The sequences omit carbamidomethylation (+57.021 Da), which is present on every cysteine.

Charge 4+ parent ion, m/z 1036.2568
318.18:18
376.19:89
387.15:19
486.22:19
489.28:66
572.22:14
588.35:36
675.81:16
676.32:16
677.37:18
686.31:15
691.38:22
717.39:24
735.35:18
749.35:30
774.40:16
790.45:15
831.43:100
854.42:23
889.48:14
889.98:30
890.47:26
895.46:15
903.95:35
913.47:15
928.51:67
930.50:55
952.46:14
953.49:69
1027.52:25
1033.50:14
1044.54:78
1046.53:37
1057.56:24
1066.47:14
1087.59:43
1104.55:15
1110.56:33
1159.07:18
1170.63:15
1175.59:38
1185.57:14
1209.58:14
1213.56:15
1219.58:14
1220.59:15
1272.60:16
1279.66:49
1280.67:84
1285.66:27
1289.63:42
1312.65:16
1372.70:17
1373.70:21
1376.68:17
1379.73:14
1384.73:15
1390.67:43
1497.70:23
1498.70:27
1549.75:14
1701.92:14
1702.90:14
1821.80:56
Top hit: AADEVAEGKLNDHFPLVVWQTGSGTQTNMNVNEVISNR as its M+1 isotope - fairly high
Chemical formula: C177H278N52O61S
Intensity explained: 57%
Bond coverage: 22 of 37
Protein match: Fumarate hydratase, mitochondrial (FH, P07954)
Protein positions: 123-160
What each peak is: 376.19 -> y3, 387.15 -> b4, 486.22 -> b5, 489.28 -> y4, 588.35 -> y5, 675.81 -> b13++, 676.32 -> b13++ isotope, 686.31 -> b7, 717.39 -> y6, 749.35 -> b14++, 774.40 -> b21+++, 831.43 -> y7, 854.42 -> b16++, 903.95 -> b17++, 913.47 -> y8-NH3, 930.50 -> y8, 952.46 -> y18-H2O++, 953.49 -> b18++, 1027.52 -> y9-NH3, 1044.54 -> y9, 1046.53 -> b19++, 1110.56 -> b20++, 1175.59 -> y10, 1185.57 -> a12, 1213.56 -> b12, 1272.60 -> y11-NH3, 1289.63 -> y11, 1390.67 -> y12, 1497.70 -> b14, 1498.70 -> b14 isotope

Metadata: Sample from Homo sapiens. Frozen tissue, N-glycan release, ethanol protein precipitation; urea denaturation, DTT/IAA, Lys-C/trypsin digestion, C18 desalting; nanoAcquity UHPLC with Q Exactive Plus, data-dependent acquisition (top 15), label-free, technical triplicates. The sample: material: lung tissue; clinical group: lung adenocarcinoma tumor; method: nanoLC-MS/MS, Q Exactive Plus, data-dependent, label-free. Cleaved with trypsin. Dissociation method: HCD.